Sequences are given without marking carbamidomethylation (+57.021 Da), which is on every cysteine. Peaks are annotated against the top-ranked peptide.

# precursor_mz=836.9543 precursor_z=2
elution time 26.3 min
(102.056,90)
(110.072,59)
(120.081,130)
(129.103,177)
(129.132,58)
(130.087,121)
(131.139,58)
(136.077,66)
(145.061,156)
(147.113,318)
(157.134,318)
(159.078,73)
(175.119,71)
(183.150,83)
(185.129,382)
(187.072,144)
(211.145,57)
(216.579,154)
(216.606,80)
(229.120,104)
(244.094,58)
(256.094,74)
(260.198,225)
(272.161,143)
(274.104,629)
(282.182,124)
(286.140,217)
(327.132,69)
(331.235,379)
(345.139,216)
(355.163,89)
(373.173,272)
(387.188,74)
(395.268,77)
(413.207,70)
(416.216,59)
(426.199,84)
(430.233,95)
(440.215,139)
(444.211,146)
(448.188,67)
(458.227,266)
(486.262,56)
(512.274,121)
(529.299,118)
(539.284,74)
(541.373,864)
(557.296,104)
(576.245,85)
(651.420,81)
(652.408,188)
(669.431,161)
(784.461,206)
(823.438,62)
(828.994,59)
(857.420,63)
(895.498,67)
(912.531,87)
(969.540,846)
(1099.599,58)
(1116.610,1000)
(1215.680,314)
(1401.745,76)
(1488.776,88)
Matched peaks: 147.113 [y1 +K] | 260.198 [y2 +L] | 331.235 [y3 +A] | 541.373 [y5 +PI] | 669.431 [y6 +Q] | 784.461 [y7 +D] | 969.540 [y9 +GQ] | 1116.610 [y10 +F] | 1215.680 [y11 +V] | 1401.745 [y13 +GE] | 1488.776 [y14 +S] | 185.129 [b2 +LA] | 272.161 [b3 +S] | 458.227 [b5 +GE] | 557.296 [b6 +V] | 129.103 [y1-H2O] | 130.087 [y1-NH3] | 652.408 [y6-NH3] | 895.498 [y8-NH3] | 440.215 [b5-H2O] | 539.284 [b6-H2O] | 157.134 [a2] | 430.233 [a5] | 529.299 [a6] | 145.061 [SG internal] | 159.078 [AS internal] | 183.150 [PI-CO internal] | 187.072 [GE internal] | 211.145 [PI internal] | 229.120 [EV internal] | 244.094 [QD internal] | 256.094 [SGE-H2O internal] | 274.104 [SGE internal] | 282.182 [PIA internal] | 286.140 [GEV internal] | 345.139 [ASGE internal] | 373.173 [SGEV internal] | 395.268 [PIAL internal] | 448.188 [FGQD internal] | 102.056 [Imm-E] | 120.081 [Imm-F]
Possible sequences:
- LASGEVFGQDQPIALK 99%
Mods: none
Error: +6.5 ppm
Explained intensity: 84%
Residues whose order the peaks leave open: L1-A2, G4-E5, G8-Q9, P12-I13

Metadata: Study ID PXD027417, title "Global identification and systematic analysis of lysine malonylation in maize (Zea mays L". Organism(s): Zea mays. Conditions of this sample: strain: Qingnong-11; material: young leaves; time: four-leaf stage; setting: greenhouse, 25 °C; extract: anti-malonyllysine antibody enrichment of tryptic peptides. The proteins were cleaved with trypsin. Acquired on Q Exactive Plus with HCD.